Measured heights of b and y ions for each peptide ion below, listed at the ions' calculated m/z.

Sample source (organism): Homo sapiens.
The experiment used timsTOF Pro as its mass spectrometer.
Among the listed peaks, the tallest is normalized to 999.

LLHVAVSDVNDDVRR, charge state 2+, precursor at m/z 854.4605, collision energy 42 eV
1. 331.220 [263] = y2+
2. 364.234 [933] = b3+
3. 430.288 [443] = y3+
4. 463.303 [814] = b4+
5. 534.340 [431] = b5+
6. 545.315 [180] = y4+
7. 633.408 [144] = b6+
8. 660.342 [323] = y5+
9. 720.440 [281] = b7+
10. 774.385 [473] = y6+
11. 835.467 [138] = b8+
12. 873.454 [999] = y7+
13. 934.536 [144] = b9+
14. 988.481 [150] = y8+
15. 1048.579 [209] = b10+
16. 1075.513 [287] = y9+
17. 1163.605 [66] = b11+
18. 1174.581 [431] = y10+
19. 1245.618 [66] = y11+
20. 1278.632 [341] = b12+
21. 1344.687 [150] = y12+
22. 1533.802 [233] = b14+

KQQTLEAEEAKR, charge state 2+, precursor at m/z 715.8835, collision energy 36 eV
1. 385.219 [483] = b3+
2. 486.267 [107] = b4+
3. 503.294 [247] = y4+
4. 632.336 [129] = y5+
5. 703.373 [269] = y6+
6. 832.416 [999] = y7+
7. 945.500 [247] = y8+
8. 1046.548 [601] = y9+
9. 1174.606 [258] = y10+

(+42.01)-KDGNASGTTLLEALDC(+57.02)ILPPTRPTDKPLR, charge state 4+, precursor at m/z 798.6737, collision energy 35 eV
1. 385.256 [140] = y3+
2. 437.699 [189] = b9++
3. 494.241 [336] = b10++
4. 513.351 [75] = y4+
5. 528.241 [85] = b5+
6. 550.783 [246] = b11++
7. 590.844 [176] = y10++
8. 615.273 [60] = b6+
9. 615.304 [347] = b12++
10. 628.378 [116] = y5+
11. 639.370 [999] = y11++
12. 650.823 [199] = b13++
13. 672.295 [153] = b7+
14. 695.912 [557] = y12++
15. 707.365 [220] = b14++
16. 729.425 [60] = y6+
17. 752.454 [228] = y13++
18. 764.878 [148] = b15++
19. 773.342 [119] = b8+
20. 826.478 [140] = y7+
21. 832.469 [310] = y14++
22. 844.893 [158] = b16++
23. 874.390 [127] = b9+
24. 889.983 [399] = y15++
25. 901.435 [230] = b17++
26. 946.525 [210] = y16++
27. 957.977 [194] = b18++
28. 982.043 [173] = y17++
29. 987.474 [274] = b10+
30. 1046.565 [230] = y18++
31. 1100.558 [26] = b11+
32. 1103.107 [142] = y19++
33. 1159.649 [158] = y20++
34. 1229.601 [83] = b12+
35. 1300.638 [83] = b13+
36. 1413.722 [28] = b14+
37. 1528.749 [129] = b15+

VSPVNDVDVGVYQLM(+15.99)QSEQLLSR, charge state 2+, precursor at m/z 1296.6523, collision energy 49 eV
1. 375.235 [236] = y3+
2. 616.378 [372] = y5+
3. 711.367 [354] = b7+
4. 826.394 [236] = b8+
5. 925.463 [999] = b9+
6. 982.484 [236] = b10+
7. 1081.552 [91] = b11+
8. 1107.546 [681] = y9+
9. 1220.630 [390] = y10+
10. 1244.616 [354] = b12+

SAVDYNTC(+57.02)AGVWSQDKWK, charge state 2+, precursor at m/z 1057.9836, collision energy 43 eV
1. 258.145 [575] = b3+
2. 333.192 [999] = y2+
3. 373.172 [659] = b4+
4. 461.287 [556] = y3+
5. 536.235 [471] = b5+
6. 576.314 [594] = y4+
7. 650.278 [207] = b6+
8. 704.373 [104] = y5+
9. 751.326 [452] = b7+
10. 791.405 [669] = y6+
11. 977.484 [471] = y7+
12. 982.393 [198] = b9+
13. 1039.415 [424] = b10+
14. 1076.552 [679] = y8+
15. 1133.574 [113] = y9+
16. 1138.483 [396] = b11+
17. 1465.689 [584] = y12+

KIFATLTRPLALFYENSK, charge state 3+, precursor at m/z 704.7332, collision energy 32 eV
1. 234.145 [953] = y2+
2. 242.186 [389] = b2+
3. 348.188 [686] = y3+
4. 389.255 [877] = b3+
5. 394.185 [412] = y6++
6. 460.292 [381] = b4+
7. 466.290 [549] = b8++
8. 477.230 [374] = y4+
9. 561.340 [397] = b5+
10. 591.314 [84] = y10++
11. 640.294 [191] = y5+
12. 663.419 [198] = b12++
13. 669.364 [183] = y11++
14. 674.424 [221] = b6+
15. 719.888 [640] = y12++
16. 736.953 [610] = b13++
17. 775.471 [305] = b7+
18. 776.430 [458] = y13++
19. 787.362 [366] = y6+
20. 818.485 [625] = b14++
21. 826.954 [610] = y14++
22. 862.473 [420] = y15++
23. 883.006 [480] = b15++
24. 900.446 [84] = y7+
25. 931.572 [267] = b8+
26. 936.007 [999] = y16++
27. 971.483 [206] = y8+
28. 983.543 [412] = b17++
29. 992.549 [785] = y17++
30. 1084.567 [84] = y9+
31. 1181.620 [275] = y10+
32. 1551.853 [404] = y13+

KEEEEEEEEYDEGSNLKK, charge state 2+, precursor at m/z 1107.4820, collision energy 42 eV
1. 387.187 [830] = b3+
2. 388.292 [707] = y3+
3. 516.230 [876] = b4+
4. 645.273 [999] = b5+
5. 646.388 [645] = y6+
6. 775.431 [446] = y7+
7. 903.358 [569] = b7+
8. 1032.400 [307] = b8+
9. 1053.521 [338] = y9+
10. 1161.443 [400] = b9+
11. 1324.506 [584] = b10+

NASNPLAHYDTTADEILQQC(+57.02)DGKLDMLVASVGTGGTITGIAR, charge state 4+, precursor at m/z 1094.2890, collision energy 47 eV
1. 387.162 [208] = b4+
2. 416.262 [343] = y4+
3. 502.280 [354] = y11++
4. 517.309 [541] = y5+
5. 551.814 [463] = y12++
6. 592.770 [427] = b11++
7. 597.299 [219] = b6+
8. 630.393 [323] = y6+
9. 643.294 [239] = b12++
10. 731.441 [57] = y7+
11. 736.326 [385] = b14++
12. 788.462 [286] = y8+
13. 800.847 [661] = b15++
14. 845.484 [473] = y9+
15. 857.389 [421] = b16++
16. 913.931 [250] = b17++
17. 946.532 [234] = y10+
18. 968.458 [68] = b9+
19. 977.961 [109] = b18++
20. 1003.553 [999] = y11+
21. 1041.990 [135] = b19++
22. 1083.485 [286] = b10+
23. 1102.621 [276] = y12+
24. 1122.005 [198] = b20++
25. 1179.519 [489] = b21++
26. 1184.533 [182] = b11+
27. 1189.654 [130] = y13+
28. 1208.030 [323] = b22++
29. 1260.691 [219] = y14+
30. 1272.077 [62] = b23++
31. 1274.646 [302] = y25++
32. 1386.132 [265] = b25++
33. 1387.731 [114] = y27++
34. 1451.653 [312] = b26++
35. 1471.645 [182] = b14+
36. 1508.195 [224] = b27++

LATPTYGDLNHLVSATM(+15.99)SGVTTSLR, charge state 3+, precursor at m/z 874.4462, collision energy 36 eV
1. 286.176 [455] = b3+
2. 288.203 [514] = y2+
3. 375.235 [475] = y3+
4. 410.730 [860] = y8++
5. 476.283 [465] = y4+
6. 484.247 [791] = y9++
7. 484.277 [465] = b5+
8. 534.771 [673] = y10++
9. 570.290 [851] = y11++
10. 577.330 [198] = y5+
11. 647.340 [574] = b6+
12. 733.420 [534] = y7+
13. 788.412 [455] = y15++
14. 845.433 [939] = y16++
15. 987.999 [455] = y19++
16. 1023.004 [623] = b20++
17. 1068.535 [326] = y10+
18. 1069.531 [524] = y20++
19. 1073.528 [999] = b21++
20. 1168.581 [406] = y22++
21. 1219.105 [564] = y23++
22. 1226.604 [257] = y12+
23. 1254.624 [534] = y24++
24. 1325.673 [99] = y13+